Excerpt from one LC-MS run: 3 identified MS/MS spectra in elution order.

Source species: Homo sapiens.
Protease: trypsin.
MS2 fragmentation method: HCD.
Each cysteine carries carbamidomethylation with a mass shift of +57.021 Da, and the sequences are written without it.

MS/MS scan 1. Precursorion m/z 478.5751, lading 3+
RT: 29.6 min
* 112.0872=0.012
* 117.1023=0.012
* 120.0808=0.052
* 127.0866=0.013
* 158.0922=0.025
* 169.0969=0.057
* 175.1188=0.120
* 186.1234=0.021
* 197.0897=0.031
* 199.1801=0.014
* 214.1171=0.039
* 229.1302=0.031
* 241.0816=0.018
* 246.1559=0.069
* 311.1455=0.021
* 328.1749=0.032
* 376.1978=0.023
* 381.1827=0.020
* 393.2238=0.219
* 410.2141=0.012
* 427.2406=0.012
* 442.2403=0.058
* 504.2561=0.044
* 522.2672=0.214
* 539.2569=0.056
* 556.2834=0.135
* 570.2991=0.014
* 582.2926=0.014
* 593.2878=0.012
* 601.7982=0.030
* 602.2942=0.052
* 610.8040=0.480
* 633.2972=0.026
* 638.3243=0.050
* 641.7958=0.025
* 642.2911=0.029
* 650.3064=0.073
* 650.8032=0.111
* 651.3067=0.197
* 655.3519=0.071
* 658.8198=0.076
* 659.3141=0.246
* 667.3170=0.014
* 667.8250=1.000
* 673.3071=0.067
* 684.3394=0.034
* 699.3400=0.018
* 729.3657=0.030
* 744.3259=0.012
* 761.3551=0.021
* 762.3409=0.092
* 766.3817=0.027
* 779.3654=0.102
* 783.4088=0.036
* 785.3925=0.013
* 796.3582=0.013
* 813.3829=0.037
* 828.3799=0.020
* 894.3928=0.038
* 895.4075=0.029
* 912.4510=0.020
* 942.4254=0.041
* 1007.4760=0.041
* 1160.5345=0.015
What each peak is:
y_11++	667.8250
y_10++	610.8040
y_11-NH3++	659.3141
y_3	393.2238
y_4	522.2672
y_5	651.3067
y_1	175.1188
y_6	779.3654
y_6-NH3	762.3409
y_11-H2O++	658.8198
b_6	655.3519
y_2	246.1559
int. GRLD	442.2403
y_10-NH3++	602.2942
imm. F	120.0808
b_6-NH3	638.3243
y_4-H2O	504.2561
y_8	1007.4760
b_2	214.1171
y_7	894.3928
b_7	783.4088
int. NGR	328.1749
b_2-NH3	197.0897
y_2-NH3	229.1302
y_10-H2O++	601.7982
b_7-NH3	766.3817
y_5-H2O	633.2972
y_1-NH3	158.0922
y_3-NH3	376.1978
a_2	186.1234
y_6-H2O	761.3551
b_8	912.4510
y_6-H2O++	381.1827
y_9++	582.2926
imm. R-NH3	112.0872
b_4-NH3	410.2141
b_4	427.2406
Call: VNGRLDQEEFAR - 0.99
Chemical formula: C60H96N20O21 | From protein: Calpain-13 (CAPN13, Q6MZZ7)

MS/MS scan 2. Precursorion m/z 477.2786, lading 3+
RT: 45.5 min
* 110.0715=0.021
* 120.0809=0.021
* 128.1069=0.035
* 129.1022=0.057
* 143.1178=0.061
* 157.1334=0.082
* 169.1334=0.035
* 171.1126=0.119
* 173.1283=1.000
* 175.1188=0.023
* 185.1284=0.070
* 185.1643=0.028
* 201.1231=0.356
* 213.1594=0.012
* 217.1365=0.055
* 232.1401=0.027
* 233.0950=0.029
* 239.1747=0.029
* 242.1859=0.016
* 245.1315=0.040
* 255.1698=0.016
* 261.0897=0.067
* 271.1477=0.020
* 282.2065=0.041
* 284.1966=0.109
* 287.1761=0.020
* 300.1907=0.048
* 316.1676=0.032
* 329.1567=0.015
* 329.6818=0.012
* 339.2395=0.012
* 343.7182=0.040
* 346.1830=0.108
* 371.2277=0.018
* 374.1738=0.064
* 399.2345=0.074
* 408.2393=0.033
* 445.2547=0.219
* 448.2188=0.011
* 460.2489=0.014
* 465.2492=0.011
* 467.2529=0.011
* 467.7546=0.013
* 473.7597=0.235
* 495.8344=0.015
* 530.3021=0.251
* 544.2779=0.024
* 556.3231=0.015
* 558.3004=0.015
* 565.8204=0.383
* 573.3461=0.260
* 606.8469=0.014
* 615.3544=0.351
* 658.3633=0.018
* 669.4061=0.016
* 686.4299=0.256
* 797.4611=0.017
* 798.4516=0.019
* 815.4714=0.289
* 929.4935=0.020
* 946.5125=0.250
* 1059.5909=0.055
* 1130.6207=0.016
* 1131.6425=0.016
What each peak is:
a_2	173.1283
y_10++	565.8204
b_2	201.1231
b_6	615.3544
y_7	815.4714
y_5	573.3461
y_6	686.4299
y_9++	530.3021
y_8	946.5125
y_8++	473.7597
y_4	445.2547
int. VA	171.1126
int. LVA	284.1966
y_3	346.1830
int. AL-CO	157.1334
y_7-H2O++	399.2345
int. AL	185.1284
int. ME	261.0897
int. LME	374.1738
int. VA-CO	143.1178
y_9	1059.5909
int. LM-CO	217.1365
b_3	300.1907
int. LM	245.1315
y_6++	343.7182
y_7++	408.2393
int. ALM	316.1676
int. ME-CO	233.0950
int. LV-CO	185.1643
y_2	232.1401
y_1	175.1188
y_5++	287.1761
y_8-NH3	929.4935
y_7-NH3	798.4516
b_4	371.2277
y_7-H2O	797.4611
y_6-NH3	669.4061
int. LK	242.1859
y_5-NH3	556.3231
y_3-NH3	329.1567
y_11-NH3++	606.8469
int. LV	213.1594
y_8-NH3++	465.2492
Call: SLVALMELKVNGR - 0.99
Chemical formula: C62H112N18O18S | From protein: Calpain-13 (CAPN13, Q6MZZ7)

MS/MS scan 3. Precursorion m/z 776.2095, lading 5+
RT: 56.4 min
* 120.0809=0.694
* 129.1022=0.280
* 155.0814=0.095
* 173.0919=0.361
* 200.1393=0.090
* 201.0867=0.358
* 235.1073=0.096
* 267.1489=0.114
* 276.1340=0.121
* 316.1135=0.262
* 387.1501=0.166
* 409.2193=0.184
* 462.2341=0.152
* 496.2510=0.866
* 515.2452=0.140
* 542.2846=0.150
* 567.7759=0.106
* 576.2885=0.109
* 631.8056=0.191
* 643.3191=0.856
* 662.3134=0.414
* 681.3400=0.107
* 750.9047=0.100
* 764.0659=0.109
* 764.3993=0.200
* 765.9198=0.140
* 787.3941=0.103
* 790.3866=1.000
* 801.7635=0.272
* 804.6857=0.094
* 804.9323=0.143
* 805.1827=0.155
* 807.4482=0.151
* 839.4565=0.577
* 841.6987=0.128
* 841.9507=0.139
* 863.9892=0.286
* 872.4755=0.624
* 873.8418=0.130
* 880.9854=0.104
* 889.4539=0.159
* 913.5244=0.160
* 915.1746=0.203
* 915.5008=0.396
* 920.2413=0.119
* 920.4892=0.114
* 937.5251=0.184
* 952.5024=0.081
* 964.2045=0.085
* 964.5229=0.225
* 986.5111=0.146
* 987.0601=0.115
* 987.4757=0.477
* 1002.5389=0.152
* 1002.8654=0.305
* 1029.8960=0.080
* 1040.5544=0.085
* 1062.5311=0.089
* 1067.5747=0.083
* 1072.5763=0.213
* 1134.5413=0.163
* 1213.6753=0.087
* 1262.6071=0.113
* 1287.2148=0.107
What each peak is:
y_6	790.3866
y_4	496.2510
y_5	643.3191
imm. F	120.0809
y_22+++	872.4755
y_21+++	839.4565
b_9	987.4757
b_6	662.3134
a_2	173.0919
b_2	201.0867
y_25+++ 13C	1002.8654
y_20+++	801.7635
b_3	316.1135
y_27+++	1072.5763
y_19+++ 13C	764.3993
b_11++	631.8056
y_3	409.2193
b_4	387.1501
b_10	1134.5413
y_7	889.4539
int. DAKF	462.2341
y_25+++	1002.5389
y_9++	542.2846
y_8	986.5111
b_5	515.2452
int. FQ	276.1340
b_11	1262.6071
y_19+++	764.0659
b_12++	681.3400
b_10++	567.7759
int. FS	235.1073
int. AK	200.1393
Call: AEDAKFPLDFQVILAGSQRFREKFPPVFFSSFR - 0.99
Chemical formula: C184H270N46O47 | From protein: Calpain-13 (CAPN13, Q6MZZ7)